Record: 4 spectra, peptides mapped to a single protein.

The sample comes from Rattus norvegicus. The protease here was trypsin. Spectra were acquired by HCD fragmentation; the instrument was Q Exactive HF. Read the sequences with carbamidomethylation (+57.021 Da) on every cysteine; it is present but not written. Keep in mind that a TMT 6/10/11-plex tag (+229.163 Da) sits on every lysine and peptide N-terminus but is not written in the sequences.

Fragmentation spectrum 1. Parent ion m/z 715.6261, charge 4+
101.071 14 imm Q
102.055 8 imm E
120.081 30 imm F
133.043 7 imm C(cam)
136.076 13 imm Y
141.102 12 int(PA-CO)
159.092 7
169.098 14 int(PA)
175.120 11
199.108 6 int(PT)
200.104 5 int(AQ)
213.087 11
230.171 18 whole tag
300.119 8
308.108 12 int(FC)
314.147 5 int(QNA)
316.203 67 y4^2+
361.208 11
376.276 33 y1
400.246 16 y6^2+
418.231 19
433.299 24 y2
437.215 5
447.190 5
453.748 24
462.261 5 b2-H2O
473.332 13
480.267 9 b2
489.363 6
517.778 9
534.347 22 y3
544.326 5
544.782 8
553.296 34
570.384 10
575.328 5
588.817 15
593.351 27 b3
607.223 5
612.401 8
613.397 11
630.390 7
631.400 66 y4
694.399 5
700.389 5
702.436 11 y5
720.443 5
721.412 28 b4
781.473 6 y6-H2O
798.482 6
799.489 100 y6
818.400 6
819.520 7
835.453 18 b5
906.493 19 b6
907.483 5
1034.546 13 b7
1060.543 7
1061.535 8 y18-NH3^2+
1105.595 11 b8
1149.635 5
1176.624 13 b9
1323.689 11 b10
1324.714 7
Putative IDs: {"YSIQNAQAAFCFSETIPAPTGK": "99%"}

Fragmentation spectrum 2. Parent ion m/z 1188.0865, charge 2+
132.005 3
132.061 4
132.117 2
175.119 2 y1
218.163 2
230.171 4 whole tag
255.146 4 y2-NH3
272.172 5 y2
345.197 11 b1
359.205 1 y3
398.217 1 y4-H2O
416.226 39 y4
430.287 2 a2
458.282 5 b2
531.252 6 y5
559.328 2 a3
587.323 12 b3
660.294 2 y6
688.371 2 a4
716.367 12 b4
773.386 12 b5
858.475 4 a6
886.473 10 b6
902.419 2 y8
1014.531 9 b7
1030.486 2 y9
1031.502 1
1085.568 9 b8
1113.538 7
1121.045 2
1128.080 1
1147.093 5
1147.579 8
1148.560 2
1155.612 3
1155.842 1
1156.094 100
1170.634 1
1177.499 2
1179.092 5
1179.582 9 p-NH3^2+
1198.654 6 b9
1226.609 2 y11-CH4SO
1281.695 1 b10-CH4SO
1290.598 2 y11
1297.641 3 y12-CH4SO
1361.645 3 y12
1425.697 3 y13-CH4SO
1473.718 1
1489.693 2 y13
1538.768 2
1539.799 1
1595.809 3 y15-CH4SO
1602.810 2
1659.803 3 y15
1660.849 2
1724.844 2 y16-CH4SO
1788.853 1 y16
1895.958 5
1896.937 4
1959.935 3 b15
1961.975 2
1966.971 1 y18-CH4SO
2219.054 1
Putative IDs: {"DLEEGIQALM[Oxidation]QELEDGSPR": "99%"}

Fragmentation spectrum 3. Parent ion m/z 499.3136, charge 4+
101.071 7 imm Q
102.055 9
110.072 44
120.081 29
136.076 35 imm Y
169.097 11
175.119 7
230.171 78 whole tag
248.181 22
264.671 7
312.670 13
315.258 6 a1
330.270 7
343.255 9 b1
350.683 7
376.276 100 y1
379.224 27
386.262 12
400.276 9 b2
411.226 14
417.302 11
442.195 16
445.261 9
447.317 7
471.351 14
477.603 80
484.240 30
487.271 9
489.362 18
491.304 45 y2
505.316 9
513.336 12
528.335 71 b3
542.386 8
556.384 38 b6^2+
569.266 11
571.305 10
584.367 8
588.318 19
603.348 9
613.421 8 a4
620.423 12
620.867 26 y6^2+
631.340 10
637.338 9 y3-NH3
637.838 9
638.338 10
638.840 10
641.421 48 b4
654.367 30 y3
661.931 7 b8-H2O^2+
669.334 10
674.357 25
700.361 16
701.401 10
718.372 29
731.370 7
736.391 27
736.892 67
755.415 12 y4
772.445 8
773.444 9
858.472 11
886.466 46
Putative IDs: {"IGQILKQTYDK": "99%"}

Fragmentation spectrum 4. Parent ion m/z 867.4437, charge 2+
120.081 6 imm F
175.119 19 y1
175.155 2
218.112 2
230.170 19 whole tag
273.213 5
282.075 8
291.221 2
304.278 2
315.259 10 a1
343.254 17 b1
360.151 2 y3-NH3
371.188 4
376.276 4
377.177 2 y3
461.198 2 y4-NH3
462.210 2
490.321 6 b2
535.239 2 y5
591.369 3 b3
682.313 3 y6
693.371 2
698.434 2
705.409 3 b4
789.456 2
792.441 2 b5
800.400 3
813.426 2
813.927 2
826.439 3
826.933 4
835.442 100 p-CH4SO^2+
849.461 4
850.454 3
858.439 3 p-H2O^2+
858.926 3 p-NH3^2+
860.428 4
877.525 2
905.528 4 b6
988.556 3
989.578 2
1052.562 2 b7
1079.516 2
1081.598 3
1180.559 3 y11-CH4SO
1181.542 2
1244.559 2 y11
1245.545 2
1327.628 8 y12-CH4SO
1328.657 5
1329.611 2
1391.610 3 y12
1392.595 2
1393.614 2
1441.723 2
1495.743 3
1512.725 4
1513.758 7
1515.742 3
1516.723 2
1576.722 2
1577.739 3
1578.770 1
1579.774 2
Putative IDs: {"IFTNSLM[Oxidation]FGTSDR": "99%"}

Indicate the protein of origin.
Somatotropin (Gh1, P01244).

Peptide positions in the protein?
YSIQNAQAAFCFSETIPAPTGK (68-89), IFTNSLMFGTSDR (121-133), DLEEGIQALMQELEDGSPR (140-158), IGQILKQTYDK (159-169).

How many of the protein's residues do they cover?
Covered residues: 65/216 (30%).